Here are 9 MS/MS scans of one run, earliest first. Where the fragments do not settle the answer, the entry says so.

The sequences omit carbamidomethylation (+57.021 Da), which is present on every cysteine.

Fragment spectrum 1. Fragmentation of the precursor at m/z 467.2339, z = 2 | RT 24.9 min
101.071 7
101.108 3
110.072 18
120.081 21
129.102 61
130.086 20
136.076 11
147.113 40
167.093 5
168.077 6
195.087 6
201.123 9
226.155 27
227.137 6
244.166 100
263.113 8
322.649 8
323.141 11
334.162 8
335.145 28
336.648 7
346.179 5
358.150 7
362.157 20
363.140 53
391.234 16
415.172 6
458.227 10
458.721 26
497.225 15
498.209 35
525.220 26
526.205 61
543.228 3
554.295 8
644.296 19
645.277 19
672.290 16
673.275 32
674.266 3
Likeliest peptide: QGGHYFPK (0.99)
Modifications: none; Calculated mass: 932.4505 Da; Mass error: +3.0 ppm; Neutral mass: 932.453 Da
Assigned peaks:
- 101.071: a1
- 101.108: immonium K
- 110.072: immonium H
- 120.081: immonium F
- 129.102: y1-H2O
- 130.086: y1-NH3
- 136.076: immonium Y
- 147.113: y1
- 167.093: internal-GH-CO
- 168.077: b2-H2O
- 195.087: internal-GH
- 226.155: y2-H2O
- 227.137: y2-NH3
- 244.166: y2
- 263.113: b5-H2O++
- 336.648: b6-H2O++
- 346.179: y5++
- 358.150: internal-GHY
- 362.157: b4-H2O
- 363.140: b4-NH3
- 391.234: y3
- 415.172: internal-GGHY
- 458.227: precursor-H2O++
- 458.721: precursor-NH3++
- 525.220: b5-H2O
- 526.205: b5-NH3
- 543.228: b5
- 554.295: y4
- 672.290: b6-H2O
- 673.275: b6-NH3

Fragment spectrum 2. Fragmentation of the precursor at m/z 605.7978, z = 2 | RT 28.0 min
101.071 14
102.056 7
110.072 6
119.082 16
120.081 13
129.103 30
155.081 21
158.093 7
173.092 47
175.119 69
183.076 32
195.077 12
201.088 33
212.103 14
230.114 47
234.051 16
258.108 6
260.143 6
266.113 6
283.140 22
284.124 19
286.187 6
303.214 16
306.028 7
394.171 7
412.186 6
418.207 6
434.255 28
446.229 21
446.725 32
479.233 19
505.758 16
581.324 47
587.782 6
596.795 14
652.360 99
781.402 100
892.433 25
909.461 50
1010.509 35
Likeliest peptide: EATQEAFMKR (0.99)
Modifications: none; Calculated mass: 1209.5812 Da; Mass error: -0.1 ppm; Neutral mass: 1209.581 Da
Assigned peaks:
- 101.071: immonium Q
- 102.056: a1
- 120.081: immonium F
- 158.093: y1-NH3
- 173.092: a2
- 175.119: y1
- 183.076: b2-H2O
- 201.088: b2
- 212.103: internal-TQ-H2O
- 230.114: internal-TQ
- 258.108: internal-QE
- 260.143: internal-MK
- 284.124: b3-H2O
- 286.187: y2-NH3
- 303.214: y2
- 412.186: b4-H2O
- 434.255: y3
- 446.229: y7-H2O++
- 446.725: y7-NH3++
- 505.758: y8++
- 581.324: y4
- 596.795: precursor-H2O++
- 652.360: y5
- 781.402: y6
- 892.433: y7-NH3
- 909.461: y7
- 1010.509: y8

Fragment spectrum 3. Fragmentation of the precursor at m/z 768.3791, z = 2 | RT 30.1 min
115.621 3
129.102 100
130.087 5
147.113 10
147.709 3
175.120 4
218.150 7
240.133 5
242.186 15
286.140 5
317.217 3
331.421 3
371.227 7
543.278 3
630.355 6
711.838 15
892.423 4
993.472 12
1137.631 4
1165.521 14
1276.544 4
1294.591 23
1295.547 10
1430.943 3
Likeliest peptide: LKEGDTMMGQQVAK (0.99)
Modifications: none; Calculated mass: 1534.7483 Da; Mass error: -3.1 ppm; Neutral mass: 1534.744 Da
Assigned peaks:
- 129.102: y1-H2O
- 130.087: y1-NH3
- 147.113: y1
- 218.150: y2
- 242.186: b2
- 317.217: y3
- 371.227: b3
- 543.278: b5
- 630.355: y6
- 711.838: y13++
- 892.423: y8
- 993.472: y9
- 1165.521: y11
- 1276.544: y12-H2O
- 1294.591: y12

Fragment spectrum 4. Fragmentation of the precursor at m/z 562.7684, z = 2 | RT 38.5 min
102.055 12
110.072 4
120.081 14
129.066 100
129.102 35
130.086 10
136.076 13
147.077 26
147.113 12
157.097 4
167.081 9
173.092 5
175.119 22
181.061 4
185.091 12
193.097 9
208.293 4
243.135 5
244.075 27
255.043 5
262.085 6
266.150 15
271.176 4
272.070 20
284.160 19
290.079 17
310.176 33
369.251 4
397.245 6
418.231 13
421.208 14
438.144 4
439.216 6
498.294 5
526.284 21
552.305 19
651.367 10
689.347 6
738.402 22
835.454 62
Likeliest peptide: ECPSVLEYK (0.99)
Modifications: only the fixed ones; Calculated mass: 1123.5220 Da; Mass error: +0.3 ppm; Neutral mass: 1123.522 Da
Assigned peaks:
- 102.055: a1
- 129.102: y1-H2O
- 130.086: y1-NH3
- 136.076: immonium Y
- 147.113: y1
- 157.097: internal-PS-CO
- 167.081: internal-PS-H2O
- 185.091: internal-PS
- 243.135: internal-LE
- 262.085: a2
- 266.150: internal-PSV-H2O
- 272.070: b2-H2O
- 284.160: internal-PSV
- 290.079: b2
- 310.176: y2
- 397.245: internal-PSVL
- 418.231: y7++
- 421.208: y3-H2O
- 439.216: y3
- 526.284: internal-PSVLE
- 552.305: y4
- 651.367: y5
- 689.347: internal-PSVLEY
- 738.402: y6
- 835.454: y7

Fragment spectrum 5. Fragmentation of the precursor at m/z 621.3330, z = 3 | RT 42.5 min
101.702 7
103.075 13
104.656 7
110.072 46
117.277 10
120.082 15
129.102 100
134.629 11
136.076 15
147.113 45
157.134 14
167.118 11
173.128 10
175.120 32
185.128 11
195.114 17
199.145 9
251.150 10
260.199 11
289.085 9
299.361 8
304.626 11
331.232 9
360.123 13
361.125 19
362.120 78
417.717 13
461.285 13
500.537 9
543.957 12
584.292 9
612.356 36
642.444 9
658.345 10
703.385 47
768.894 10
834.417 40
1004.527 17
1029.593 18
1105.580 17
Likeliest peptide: KDDVVTVTGLMNQASKR (0.90)
Modifications: none; Calculated mass: 1860.9727 Da; Mass error: +2.4 ppm; Neutral mass: 1860.977 Da
Assigned peaks:
- 175.120: y1
- 417.717: y7++
- 461.285: y4
- 658.345: b6
- 703.385: y6
- 1004.527: y9
- 1105.580: y10

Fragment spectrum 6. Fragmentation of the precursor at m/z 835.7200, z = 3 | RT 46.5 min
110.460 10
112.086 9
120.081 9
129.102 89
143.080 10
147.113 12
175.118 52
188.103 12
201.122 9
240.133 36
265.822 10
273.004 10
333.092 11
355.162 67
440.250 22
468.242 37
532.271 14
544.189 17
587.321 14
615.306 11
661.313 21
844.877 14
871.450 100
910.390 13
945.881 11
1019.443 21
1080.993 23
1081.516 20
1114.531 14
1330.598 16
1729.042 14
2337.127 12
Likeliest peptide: (pyro)-QKDIFAMDDKSENEPIENEAAK (0.99)
Modifications: cyclisation to pyroglutamate on the N-terminus; Calculated mass: 2504.1377 Da; Mass error: +0.2 ppm; Neutral mass: 2504.138 Da
Assigned peaks:
- 120.081: immonium F
- 129.102: y1-H2O
- 143.080: internal-AA
- 147.113: y1
- 201.122: y2-NH3
- 240.133: b2
- 355.162: b3
- 440.250: a4
- 468.242: b4
- 532.271: y5
- 615.306: b5
- 661.313: y6
- 844.877: y15++
- 871.450: y8
- 910.390: y16++
- 1019.443: y18++
- 1114.531: y10
- 1330.598: y12

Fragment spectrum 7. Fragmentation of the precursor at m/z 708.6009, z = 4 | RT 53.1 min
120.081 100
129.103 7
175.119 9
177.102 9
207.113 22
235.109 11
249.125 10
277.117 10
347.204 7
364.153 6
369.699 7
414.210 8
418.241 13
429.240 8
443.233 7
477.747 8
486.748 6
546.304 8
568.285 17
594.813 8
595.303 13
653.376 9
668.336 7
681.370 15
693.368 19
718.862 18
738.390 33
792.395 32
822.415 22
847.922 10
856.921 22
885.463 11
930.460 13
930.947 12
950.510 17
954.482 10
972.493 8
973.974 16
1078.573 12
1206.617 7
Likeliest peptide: QREPGLGFSFEFTEQQKEFQATAR (0.85); else RQEPGLGFSFEFTEQQKEFQATAR (0.15)
Modifications: none; Calculated mass: 2830.3675 Da; Mass error: +2.5 ppm; Neutral mass: 2830.374 Da
Assigned peaks (best match):
- 120.081: immonium F
- 175.119: y1
- 207.113: internal-FS-CO
- 235.109: internal-FS
- 249.125: internal-FT
- 277.117: internal-FE
- 347.204: y3
- 364.153: internal-SFE
- 369.699: b7++
- 414.210: b3
- 418.241: y4
- 443.233: b8++
- 477.747: b9-H2O++
- 486.748: b9++
- 546.304: y5
- 568.285: b5
- 594.813: y10-H2O++
- 595.303: y10-NH3++
- 653.376: a6
- 668.336: y11++
- 681.370: b6
- 693.368: y6
- 718.862: y12++
- 738.390: b7
- 792.395: y13++
- 822.415: y7
- 847.922: y14-H2O++
- 856.921: y14++
- 885.463: b8
- 930.460: y15++
- 950.510: y8
- 954.482: b9-H2O
- 972.493: b9
- 973.974: y16++
- 1078.573: y9
- 1206.617: y10

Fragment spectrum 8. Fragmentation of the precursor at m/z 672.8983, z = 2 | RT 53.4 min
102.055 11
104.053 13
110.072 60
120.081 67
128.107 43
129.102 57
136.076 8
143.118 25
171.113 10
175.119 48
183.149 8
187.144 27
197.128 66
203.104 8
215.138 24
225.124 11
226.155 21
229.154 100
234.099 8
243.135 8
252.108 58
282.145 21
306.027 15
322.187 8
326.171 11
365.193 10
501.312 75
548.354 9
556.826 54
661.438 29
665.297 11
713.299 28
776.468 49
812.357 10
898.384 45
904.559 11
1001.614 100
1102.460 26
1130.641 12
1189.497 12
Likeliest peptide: LTEPKDLLIFR (0.99)
Modifications: none; Calculated mass: 1343.7813 Da; Mass error: +0.6 ppm; Neutral mass: 1343.782 Da
Assigned peaks:
- 102.055: immonium E
- 120.081: immonium F
- 175.119: y1
- 187.144: a2
- 197.128: b2-H2O
- 215.138: b2
- 226.155: internal-PK
- 322.187: y2
- 326.171: b3-H2O
- 501.312: y8++
- 548.354: y4
- 556.826: y9-H2O++
- 661.438: y5
- 776.468: y6
- 904.559: y7
- 1001.614: y8

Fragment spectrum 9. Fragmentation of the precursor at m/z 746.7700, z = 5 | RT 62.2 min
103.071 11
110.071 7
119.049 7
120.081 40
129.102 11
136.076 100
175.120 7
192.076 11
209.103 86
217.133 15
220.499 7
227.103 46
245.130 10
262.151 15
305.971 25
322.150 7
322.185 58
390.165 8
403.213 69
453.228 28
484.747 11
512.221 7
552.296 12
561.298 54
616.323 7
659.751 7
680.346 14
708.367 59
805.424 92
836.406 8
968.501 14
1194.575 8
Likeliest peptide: AHLMVQPLGFHAP(ox)DCGKEGFVDLPEYPFGLESR (0.45); else AHLMVQPLGFH(ox)APDCGKEGFVDLPEYPFGLESR (0.25); else AHLMVQP(ox)LGFHAPDCGKEGFVDLPEYPFGLESR (0.10); else AHLMVQPLGFHAPDCGKEGFVDLP(ox)EYPFGLESR (0.05)
Neutral mass: 3728.814 Da
Assigned peaks (best match):
- 110.071: immonium H
- 120.081: immonium F
- 136.076: immonium Y
- 175.120: y1
- 209.103: b2
- 227.103: internal-PE
- 245.130: internal-LM
- 262.151: y2
- 322.150: internal-HAP(ox)
- 322.185: b3
- 390.165: internal-PEY
- 403.213: y7++
- 453.228: b4
- 484.747: y8++
- 552.296: b5
- 561.298: y5
- 616.323: b11++
- 680.346: b6
- 708.367: y6
- 805.424: y7
- 1194.575: y10

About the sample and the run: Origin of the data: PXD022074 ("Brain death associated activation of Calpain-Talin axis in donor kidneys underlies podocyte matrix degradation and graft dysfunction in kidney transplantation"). Taxon: Homo sapiens. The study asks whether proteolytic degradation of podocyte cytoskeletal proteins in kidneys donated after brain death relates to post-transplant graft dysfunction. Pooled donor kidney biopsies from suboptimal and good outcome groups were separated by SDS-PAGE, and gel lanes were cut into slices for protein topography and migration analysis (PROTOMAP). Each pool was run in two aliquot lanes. Conditions of this sample: run type: fraction series; material: kidney cortex biopsy, pooled; fraction: gel slice 15. Cleaved with trypsin. The experiment used Q Exactive HF as its mass spectrometer.